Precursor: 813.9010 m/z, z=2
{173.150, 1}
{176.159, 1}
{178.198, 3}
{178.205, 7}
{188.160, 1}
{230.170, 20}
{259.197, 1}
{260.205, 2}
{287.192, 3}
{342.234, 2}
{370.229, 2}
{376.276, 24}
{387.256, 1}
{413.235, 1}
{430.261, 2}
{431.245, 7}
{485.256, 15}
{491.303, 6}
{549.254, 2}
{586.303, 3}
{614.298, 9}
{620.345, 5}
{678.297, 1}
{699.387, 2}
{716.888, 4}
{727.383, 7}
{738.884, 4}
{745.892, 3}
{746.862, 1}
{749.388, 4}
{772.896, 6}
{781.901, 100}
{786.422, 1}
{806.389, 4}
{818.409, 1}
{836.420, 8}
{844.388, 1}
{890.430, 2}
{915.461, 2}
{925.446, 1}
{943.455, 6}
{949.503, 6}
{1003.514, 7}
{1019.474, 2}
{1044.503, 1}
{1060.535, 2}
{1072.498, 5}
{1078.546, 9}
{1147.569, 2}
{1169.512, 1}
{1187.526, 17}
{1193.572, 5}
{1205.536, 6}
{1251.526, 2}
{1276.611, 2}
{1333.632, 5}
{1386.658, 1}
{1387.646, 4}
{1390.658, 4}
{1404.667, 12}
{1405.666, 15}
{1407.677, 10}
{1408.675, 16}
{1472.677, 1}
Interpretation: (tmt)-GM(ox)DELSEEDK(tmt)
P(correct): 99%
Modified residues: a TMT 6/10/11-plex tag on the N-terminus, oxidation on M2 and a TMT 6/10/11-plex tag on K10; Monoisotopic mass: 1625.7860 Da; Intensity explained: 63%; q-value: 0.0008; Precursor neutral mass: 1625.787 Da
What each peak is:
  230.170 intact tag
  259.197 a1
  287.192 b1
  370.229 b2-CH4SO
  376.276 y1
  485.256 b3-CH4SO
  491.303 y2
  549.254 b3
  614.298 b4-CH4SO
  620.345 y3
  678.297 b4
  727.383 b5-CH4SO
  749.388 y4
  781.901 parent-CH4SO^2+
  818.409 y5-H2O
  836.420 y5
  943.455 b7-CH4SO
  949.503 y6
  1060.535 y7-H2O
  1072.498 b8-CH4SO
  1078.546 y7
  1187.526 b9-CH4SO
  1193.572 y8
  1251.526 b9
  1276.611 y9-CH4SO

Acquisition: The biological material was derived from Mus musculus. The sample: run type: fraction series; material: liver; genotype: Hlcs floxed; time: 24 h fasted; tmt mix: eGFP-injected control and iCre-injected Hlcs liver knockout; fraction: 14. Proteins were proteolysed with trypsin. Spectra from Orbitrap Fusion Lumos, fragmentation method HCD.